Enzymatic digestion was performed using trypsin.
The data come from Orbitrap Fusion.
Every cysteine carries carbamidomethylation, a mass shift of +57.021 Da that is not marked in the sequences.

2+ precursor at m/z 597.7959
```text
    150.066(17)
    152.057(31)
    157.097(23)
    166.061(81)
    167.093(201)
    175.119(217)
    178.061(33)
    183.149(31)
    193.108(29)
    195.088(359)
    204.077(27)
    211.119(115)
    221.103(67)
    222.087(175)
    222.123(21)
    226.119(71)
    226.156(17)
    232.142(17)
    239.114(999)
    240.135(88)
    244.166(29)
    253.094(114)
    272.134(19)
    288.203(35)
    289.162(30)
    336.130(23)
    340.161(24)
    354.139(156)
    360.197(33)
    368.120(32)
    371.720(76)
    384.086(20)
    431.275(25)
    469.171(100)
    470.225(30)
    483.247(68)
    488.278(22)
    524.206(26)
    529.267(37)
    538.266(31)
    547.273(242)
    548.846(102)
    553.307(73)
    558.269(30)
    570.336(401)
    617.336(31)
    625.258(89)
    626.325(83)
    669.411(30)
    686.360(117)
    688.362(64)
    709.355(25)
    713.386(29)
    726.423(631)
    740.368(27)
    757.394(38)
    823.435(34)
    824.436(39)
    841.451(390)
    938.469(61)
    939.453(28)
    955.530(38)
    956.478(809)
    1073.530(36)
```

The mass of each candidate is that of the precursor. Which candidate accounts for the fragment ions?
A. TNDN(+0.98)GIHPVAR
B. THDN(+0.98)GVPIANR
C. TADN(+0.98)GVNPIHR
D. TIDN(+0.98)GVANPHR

The answer is THDN(+0.98)GVPIANR, option B.

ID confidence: 0.99
Marked peaks: 175.119 is y1, 289.162 is y2, 360.197 is y3, 570.336 is y5, 669.411 is y6, 726.423 is y7, 841.451 is y8, 956.478 is y9, 547.273 is y10²⁺, 239.114 is b2, 354.139 is b3, 469.171 is b4, 625.258 is b6, 272.134 is y2-NH3, 553.307 is y5-NH3, 824.436 is y8-NH3, 938.469 is y9-H2O, 939.453 is y9-NH3, 470.225 is y9-NH3²⁺, 538.266 is y10-H2O²⁺, 221.103 is b2-H2O, 336.130 is b3-H2O, 211.119 is a2, 157.097 is int(GV), 253.094 is int(HD), 368.120 is int(HDN(+0.98))